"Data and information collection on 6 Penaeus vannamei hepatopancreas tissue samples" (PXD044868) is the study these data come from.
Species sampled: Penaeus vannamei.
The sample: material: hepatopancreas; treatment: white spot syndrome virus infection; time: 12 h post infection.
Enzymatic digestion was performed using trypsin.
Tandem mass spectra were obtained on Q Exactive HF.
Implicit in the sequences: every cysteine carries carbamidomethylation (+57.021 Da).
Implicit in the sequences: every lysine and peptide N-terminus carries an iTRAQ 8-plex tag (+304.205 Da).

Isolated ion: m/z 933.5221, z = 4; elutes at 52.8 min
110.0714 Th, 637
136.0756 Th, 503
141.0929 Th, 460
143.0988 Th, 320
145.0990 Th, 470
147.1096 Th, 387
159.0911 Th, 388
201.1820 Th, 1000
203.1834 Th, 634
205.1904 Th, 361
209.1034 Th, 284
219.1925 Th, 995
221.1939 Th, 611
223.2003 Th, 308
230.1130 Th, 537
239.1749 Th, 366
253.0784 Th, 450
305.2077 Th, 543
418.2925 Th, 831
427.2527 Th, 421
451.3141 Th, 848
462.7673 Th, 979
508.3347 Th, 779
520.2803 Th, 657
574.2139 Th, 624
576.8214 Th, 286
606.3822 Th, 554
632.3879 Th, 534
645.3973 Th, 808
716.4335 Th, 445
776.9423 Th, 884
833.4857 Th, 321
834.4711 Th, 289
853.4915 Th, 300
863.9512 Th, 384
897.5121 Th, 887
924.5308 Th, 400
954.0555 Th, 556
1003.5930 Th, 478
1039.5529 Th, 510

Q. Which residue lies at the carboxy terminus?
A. It is lysine (K).

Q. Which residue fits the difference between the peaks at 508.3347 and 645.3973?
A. The residue mass of histidine (H) is 137.0589, which matches the gap of 137.0626.

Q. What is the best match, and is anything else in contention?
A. LVDKFPEDLQLVTSSEGILNAHAHGK
Probability correct: 99%
Lower-ranked matches: none

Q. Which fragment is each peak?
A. 110.0714 imm(H) | 209.1034 int AH | 418.2925 b(1) | 427.2527 y(5)++ | 451.3141 y(1) | 462.7673 y(6)++ | 508.3347 y(2) | 606.3822 b(5)++ | 632.3879 b(3) | 645.3973 y(3) | 716.4335 y(4) | 776.9423 b(8)++ | 833.4857 b(9)++ | 853.4915 y(5) | 897.5121 b(10)++ | 924.5308 y(6) | 954.0555 b(11)++ | 1003.5930 b(12)++

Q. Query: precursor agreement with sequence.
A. Computed m/z 933.5278, giving -6.1 ppm error.

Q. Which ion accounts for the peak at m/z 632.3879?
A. The annotation at m/z 632.3879 is b(3), which stands for the first 3 residues (LVD), charge 1+.

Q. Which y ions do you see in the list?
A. y1, y2, y3, y4, y5 and y6.

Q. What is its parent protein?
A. Dipeptidase (C7M84_020850, A0A3R7P503), residues 153 to 178.